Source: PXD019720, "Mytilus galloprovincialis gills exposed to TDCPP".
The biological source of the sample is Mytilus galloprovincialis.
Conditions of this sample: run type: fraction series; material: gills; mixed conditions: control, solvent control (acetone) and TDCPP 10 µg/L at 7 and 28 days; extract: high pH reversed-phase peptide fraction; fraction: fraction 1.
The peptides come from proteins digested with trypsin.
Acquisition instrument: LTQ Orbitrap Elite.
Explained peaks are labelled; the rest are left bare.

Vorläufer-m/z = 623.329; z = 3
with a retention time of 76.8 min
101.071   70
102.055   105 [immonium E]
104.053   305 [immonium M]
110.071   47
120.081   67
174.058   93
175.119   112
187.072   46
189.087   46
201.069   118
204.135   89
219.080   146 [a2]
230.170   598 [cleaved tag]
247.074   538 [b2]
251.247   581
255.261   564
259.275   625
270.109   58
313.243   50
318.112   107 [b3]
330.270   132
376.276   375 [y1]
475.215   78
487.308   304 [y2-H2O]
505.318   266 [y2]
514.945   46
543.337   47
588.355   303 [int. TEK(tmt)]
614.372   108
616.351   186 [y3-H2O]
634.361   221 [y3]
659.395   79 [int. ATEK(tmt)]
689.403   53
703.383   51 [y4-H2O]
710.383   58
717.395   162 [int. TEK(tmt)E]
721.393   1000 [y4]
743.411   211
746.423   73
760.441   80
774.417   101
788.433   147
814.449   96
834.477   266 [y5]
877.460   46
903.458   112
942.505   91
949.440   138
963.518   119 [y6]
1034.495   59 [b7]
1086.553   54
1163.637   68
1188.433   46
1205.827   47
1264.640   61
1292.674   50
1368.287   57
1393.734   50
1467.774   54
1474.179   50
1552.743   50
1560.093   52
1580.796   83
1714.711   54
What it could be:
1. MDATEK(tmt)ELSEEK(tmt) (0.99)
Molecular formula: C73[13C]8H136N16[15N]2O29S
Monoisotopic mass: 1866.9650 Da
Intensity explained: 51%
Backbone bonds with an ion: 8 of 11
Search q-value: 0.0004
Protein: Malate dehydrogenase (MGAL_10B049307, Q3S892)
Protein's organism: Mytilus galloprovincialis
Measured neutral mass: 1866.965 Da
Order taken from the database: M1-D2, T4-K6